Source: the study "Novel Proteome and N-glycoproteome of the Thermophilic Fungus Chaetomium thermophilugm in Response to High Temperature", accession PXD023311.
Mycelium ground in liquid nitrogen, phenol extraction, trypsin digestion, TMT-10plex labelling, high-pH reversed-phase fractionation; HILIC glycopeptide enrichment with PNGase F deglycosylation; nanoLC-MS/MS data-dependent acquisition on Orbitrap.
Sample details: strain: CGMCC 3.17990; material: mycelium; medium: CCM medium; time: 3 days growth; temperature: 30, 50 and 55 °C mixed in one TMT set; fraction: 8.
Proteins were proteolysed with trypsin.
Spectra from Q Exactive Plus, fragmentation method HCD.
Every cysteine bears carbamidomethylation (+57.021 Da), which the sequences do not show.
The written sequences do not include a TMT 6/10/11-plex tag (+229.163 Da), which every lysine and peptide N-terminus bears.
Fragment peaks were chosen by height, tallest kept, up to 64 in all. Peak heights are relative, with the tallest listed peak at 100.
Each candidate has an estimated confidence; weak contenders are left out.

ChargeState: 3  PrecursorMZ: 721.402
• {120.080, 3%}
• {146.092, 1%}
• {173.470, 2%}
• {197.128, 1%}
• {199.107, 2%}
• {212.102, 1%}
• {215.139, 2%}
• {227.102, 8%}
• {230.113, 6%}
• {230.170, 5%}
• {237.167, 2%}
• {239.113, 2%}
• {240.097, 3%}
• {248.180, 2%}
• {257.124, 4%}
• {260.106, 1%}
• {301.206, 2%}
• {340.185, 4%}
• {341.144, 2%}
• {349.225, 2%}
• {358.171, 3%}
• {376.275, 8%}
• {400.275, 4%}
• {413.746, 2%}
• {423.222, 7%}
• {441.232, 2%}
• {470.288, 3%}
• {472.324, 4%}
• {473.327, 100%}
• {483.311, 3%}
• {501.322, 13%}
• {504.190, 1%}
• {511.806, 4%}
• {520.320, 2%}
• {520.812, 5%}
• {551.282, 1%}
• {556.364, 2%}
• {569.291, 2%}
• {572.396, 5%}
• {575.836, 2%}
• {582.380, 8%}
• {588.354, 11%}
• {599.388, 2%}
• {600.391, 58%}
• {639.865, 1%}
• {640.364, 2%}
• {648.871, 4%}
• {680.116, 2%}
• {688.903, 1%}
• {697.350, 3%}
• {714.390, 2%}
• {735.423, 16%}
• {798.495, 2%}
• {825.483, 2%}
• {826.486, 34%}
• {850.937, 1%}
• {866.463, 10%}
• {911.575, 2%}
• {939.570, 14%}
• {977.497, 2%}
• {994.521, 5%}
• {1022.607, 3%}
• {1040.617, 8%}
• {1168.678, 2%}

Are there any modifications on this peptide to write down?
The answer is no.

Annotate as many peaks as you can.
y1 +K (376.275), y2 +P (473.327), y2²⁺ (237.167), y3 +D (588.354), y4 +F (735.423), y5 +M (866.463), y6 +Q (994.521), b1 +A (301.206), b2 +V (400.275), b3 +T (501.322), b4 +V (600.391), b6 +PE (826.486), b7 +L (939.570), b8 +T (1040.617), b9 +Q (1168.678), y6-NH3 (977.497), b3-H2O (483.311), b4-H2O (582.380), b8-H2O (1022.607), a4 (572.396), a6 (798.495), a7 (911.575), internal VP (197.128), internal PE-CO (199.107), internal TQ-H2O (212.102), internal LT (215.139), internal PE (227.102), internal TQ (230.113), internal QQ (257.124), internal QM (260.106), internal PEL (340.185), internal TQQ (358.171), internal PELT (441.232), internal PELTQ (569.291), internal PELTQQ (697.350), immonium F (120.080), intact tag (230.170)

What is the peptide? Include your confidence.
AVTVPELTQQMFDPK
Estimated confidence: 99%

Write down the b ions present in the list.
b1, b2, b3, b4, b6, b7, b8 and b9.